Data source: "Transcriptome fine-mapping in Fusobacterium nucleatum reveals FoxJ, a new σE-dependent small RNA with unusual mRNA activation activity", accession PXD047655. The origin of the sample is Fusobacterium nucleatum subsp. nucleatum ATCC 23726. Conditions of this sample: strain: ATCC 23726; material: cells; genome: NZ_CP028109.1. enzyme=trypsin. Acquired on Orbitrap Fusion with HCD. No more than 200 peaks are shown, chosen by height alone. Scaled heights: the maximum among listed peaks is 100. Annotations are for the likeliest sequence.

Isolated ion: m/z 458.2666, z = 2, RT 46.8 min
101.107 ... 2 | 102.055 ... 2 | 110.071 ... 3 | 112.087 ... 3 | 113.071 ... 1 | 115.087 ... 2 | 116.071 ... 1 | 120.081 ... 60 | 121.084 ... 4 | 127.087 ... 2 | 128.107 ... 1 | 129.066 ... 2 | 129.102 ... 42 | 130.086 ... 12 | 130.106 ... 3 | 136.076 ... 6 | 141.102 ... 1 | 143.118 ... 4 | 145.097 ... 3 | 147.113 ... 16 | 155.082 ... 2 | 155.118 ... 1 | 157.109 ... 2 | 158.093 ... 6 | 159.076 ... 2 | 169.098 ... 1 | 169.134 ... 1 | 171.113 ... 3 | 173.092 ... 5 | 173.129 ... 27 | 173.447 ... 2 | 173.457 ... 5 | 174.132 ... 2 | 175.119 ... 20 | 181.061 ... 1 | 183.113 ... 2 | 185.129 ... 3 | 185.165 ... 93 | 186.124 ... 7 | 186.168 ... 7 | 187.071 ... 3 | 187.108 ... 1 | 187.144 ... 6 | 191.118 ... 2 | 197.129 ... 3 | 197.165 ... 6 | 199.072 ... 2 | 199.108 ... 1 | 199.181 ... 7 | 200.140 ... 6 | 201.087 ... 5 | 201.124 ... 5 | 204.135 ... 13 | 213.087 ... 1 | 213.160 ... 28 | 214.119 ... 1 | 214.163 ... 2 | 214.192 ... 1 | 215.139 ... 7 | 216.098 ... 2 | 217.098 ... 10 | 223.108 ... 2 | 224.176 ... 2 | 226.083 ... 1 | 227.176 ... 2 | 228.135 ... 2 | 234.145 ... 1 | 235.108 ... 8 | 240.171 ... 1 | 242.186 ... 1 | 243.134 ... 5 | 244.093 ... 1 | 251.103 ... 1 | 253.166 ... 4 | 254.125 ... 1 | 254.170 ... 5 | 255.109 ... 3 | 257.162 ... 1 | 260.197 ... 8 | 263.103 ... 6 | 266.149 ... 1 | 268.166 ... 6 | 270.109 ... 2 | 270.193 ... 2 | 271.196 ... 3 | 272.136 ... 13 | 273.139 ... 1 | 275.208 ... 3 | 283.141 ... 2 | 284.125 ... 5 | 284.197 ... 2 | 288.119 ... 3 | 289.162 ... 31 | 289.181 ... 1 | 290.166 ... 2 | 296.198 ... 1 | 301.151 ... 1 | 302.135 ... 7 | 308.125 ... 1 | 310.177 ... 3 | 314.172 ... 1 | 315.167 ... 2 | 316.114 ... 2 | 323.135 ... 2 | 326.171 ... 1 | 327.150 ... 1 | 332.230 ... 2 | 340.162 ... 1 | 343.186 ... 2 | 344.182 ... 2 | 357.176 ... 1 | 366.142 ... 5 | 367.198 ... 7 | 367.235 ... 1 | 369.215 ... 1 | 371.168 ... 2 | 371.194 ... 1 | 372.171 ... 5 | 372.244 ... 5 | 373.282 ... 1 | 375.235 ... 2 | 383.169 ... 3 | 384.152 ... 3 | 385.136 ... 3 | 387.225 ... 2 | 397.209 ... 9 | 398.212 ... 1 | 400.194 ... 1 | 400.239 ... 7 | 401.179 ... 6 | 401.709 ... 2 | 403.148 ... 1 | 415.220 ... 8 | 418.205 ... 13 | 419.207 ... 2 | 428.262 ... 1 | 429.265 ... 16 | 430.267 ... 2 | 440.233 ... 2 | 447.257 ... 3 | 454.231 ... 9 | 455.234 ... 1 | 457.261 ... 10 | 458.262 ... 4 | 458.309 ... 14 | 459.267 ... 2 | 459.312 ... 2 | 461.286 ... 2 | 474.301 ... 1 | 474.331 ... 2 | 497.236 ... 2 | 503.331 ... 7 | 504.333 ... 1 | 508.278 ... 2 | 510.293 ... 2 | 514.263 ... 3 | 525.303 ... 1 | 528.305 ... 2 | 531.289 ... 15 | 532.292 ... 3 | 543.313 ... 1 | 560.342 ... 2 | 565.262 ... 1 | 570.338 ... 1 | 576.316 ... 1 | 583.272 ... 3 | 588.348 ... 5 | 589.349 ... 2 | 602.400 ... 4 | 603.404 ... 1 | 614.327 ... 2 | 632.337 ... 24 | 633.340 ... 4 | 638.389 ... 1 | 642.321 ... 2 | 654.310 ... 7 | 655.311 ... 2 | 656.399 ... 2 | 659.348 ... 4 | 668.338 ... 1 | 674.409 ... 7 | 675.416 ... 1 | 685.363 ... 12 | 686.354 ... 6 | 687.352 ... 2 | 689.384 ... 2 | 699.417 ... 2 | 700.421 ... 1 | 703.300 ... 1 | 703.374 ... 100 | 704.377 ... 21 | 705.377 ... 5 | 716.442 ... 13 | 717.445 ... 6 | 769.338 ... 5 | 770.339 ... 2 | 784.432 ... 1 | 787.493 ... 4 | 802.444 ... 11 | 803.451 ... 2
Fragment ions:
703.37  y6
185.17  a2
289.16  y2
213.16  b2
632.34  y5
704.38  y6 13C
175.12  y1
531.29  y4
272.14  y2-17
418.21  y3
685.36  y6-18
802.44  y7
415.22  internal-ATIE
186.17  a2 13C
215.14  internal-TI
686.35  y6-17
187.14  internal-TI-28
158.09  y1-17
401.18  y3-17
173.09  internal-AT
705.38  y6 13C2
243.13  internal-IE
633.34  y5 13C
143.12  internal-VA-28
112.09  immonium R-17
514.26  y4-17
171.11  internal-VA
197.13  internal-TI-18
532.29  y4 13C
145.10  internal-AT-28
102.06  immonium E
803.45  y7 13C
284.20  b3
343.19  y6-18(2+)
344.18  internal-TIE
290.17  y2 13C
214.16  b2 13C
614.33  y5-18
157.11  y1-18
419.21  y3 13C
155.08  internal-AT-18
687.35  y6-17 13C
216.10  internal-EN-28
784.43  y7-18
244.09  internal-EN
273.14  y2-17 13C
400.19  y3-18
367.24  b4-18
266.15  y4(2+)
357.18  internal-IEN
226.08  internal-EN-18
326.17  internal-TIE-18
Possible sequences:
#1 LVATIENR, 0.99
Elemental formula: C39H70N12O13
Cleavages seen: 7 of 7
Measured neutral mass: 914.519 Da
Residues whose order the peaks leave open: none
Probable second peptide in the scan: FDAESYGK, 2+, precursor 458.71. Ions: y1 147.11, y2 204.14, b2 263.10, y3 367.20, y4 454.23, y5 583.27, y6 654.31, y7 769.34